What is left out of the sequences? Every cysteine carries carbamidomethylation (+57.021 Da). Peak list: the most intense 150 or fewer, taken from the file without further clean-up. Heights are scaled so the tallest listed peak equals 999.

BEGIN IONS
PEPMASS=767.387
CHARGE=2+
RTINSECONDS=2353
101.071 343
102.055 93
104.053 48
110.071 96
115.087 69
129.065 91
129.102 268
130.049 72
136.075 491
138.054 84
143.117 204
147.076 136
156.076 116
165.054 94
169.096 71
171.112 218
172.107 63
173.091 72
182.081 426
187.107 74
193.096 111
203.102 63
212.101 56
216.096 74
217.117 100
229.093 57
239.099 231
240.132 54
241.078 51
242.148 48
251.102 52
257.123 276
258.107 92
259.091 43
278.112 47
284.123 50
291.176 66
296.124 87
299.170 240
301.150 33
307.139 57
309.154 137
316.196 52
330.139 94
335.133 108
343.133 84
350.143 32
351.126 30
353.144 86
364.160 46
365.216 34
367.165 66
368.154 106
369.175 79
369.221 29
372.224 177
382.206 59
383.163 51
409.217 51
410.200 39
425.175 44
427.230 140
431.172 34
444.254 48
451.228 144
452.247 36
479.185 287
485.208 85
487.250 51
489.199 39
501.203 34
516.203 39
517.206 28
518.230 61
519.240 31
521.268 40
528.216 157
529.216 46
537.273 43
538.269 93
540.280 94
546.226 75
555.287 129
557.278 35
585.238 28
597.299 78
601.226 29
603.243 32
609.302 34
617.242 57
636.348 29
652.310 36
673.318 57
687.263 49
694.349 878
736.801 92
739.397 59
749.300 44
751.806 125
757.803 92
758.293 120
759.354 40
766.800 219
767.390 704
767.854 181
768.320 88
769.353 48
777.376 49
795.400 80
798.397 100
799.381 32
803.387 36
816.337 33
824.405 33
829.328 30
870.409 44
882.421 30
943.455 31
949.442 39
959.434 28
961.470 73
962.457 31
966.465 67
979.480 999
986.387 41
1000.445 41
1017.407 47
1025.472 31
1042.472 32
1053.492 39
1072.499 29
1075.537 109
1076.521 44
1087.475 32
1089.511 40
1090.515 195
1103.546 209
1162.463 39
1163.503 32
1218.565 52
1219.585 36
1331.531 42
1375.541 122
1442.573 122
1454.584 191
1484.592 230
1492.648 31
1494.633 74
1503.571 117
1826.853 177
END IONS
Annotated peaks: 156.08 [y1 +H]; 330.14 [y3 +SS]; 540.28 [y5 +PL]; 597.30 [y6 +G]; 694.35 [y7 +P]; 795.40 [y8 +T]; 882.42 [y9 +S]; 979.48 [y10 +P]; 171.11 [b2 +GL]; 299.17 [b3 +Q]; 427.23 [b4 +Q]; 555.29 [b5 +Q]; 961.47 [y10-18]; 1090.52 [y11-17]; 1218.57 [y12-17]; 609.30 [y12-18(2+)]; 409.22 [b4-18]; 410.20 [b4-17]; 537.27 [b5-18]; 143.12 [a2]; 365.22 [internal-PGPL]; 452.25 [internal-PGPLS]; 101.07 [imm Q]; 110.07 [imm H]
Best candidate: GLQQQPSTPGPLSSH
Match probability: 99%
Formula: C65H104N20O23 | Explained intensity: 28% | Backbone bonds with an ion: 11 of 14 | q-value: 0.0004 | Organism: Mus musculus | Residues the ladder does not order: G1-L2, P11-L12

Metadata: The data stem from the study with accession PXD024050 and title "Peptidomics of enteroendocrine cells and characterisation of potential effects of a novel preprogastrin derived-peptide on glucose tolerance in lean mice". The sample under study is from Mus musculus. Which protease was used? None; the peptides were measured undigested. Spectra from Q Exactive.